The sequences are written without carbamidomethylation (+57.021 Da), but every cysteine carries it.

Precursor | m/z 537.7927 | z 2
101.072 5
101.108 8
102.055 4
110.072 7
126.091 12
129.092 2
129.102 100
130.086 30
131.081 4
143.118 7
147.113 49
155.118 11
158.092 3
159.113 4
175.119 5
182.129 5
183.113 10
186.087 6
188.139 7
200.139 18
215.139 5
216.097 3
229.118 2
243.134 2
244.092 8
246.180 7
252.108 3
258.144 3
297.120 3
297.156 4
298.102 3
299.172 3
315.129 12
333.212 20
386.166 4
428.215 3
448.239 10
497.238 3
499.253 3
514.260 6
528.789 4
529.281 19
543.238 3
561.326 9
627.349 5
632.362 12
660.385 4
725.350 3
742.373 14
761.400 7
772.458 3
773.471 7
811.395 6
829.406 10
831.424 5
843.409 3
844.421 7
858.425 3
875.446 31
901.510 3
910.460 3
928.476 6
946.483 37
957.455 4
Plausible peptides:
* KANEALDSVK: 0.99
Theoretical neutral mass: 1073.5717 Da
Precursor mass error: -0.8 ppm
Intensity explained: 80%
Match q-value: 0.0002
Source protein: Uncharacterized protein (D9Q98_005815, A0A9D4TWF4)
Taxon: Chlorella vulgaris
Peaks accounted for:
101.072 5 unknown
101.108 8 a1
102.055 4 immonium E
110.072 7 unknown
126.091 12 unknown
129.092 2 unknown
129.102 100 y1-H2O
130.086 30 y1-NH3
131.081 4 unknown
143.118 7 unknown
147.113 49 y1
155.118 11 unknown
158.092 3 internal AN-CO
159.113 4 unknown
175.119 5 unknown
182.129 5 b2-H2O
183.113 10 b2-NH3
186.087 6 internal AN
188.139 7 unknown
200.139 18 b2
215.139 5 unknown
216.097 3 internal NE-CO
229.118 2 internal LD
243.134 2 unknown
244.092 8 internal NE
246.180 7 y2
252.108 3 unknown
258.144 3 unknown
297.120 3 internal ANE-H2O
297.156 4 b3-NH3
298.102 3 unknown
299.172 3 unknown
315.129 12 internal ANE
333.212 20 y3
386.166 4 internal ANEA
428.215 3 internal NEAL
448.239 10 y4
497.238 3 b5-NH3
499.253 3 unknown
514.260 6 b5
528.789 4 parent-H2O++
529.281 19 parent-NH3++
543.238 3 unknown
561.326 9 y5
627.349 5 b6
632.362 12 y6
660.385 4 unknown
725.350 3 b7-NH3
742.373 14 b7
761.400 7 y7
772.458 3 unknown
773.471 7 unknown
811.395 6 b8-H2O
829.406 10 b8
831.424 5 unknown
843.409 3 unknown
844.421 7 unknown
858.425 3 y8-NH3
875.446 31 y8
901.510 3 unknown
910.460 3 b9-H2O
928.476 6 b9
946.483 37 y9
957.455 4 unknown

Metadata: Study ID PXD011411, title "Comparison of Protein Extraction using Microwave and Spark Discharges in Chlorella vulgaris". Taxonomy: Chlorella vulgaris. Sample conditions: material: whole cells; treatment: spark discharge; extract: pellet; time: directly processed. The protease here was trypsin. Mass spectrometer: Q Exactive. Fragmentation method: HCD.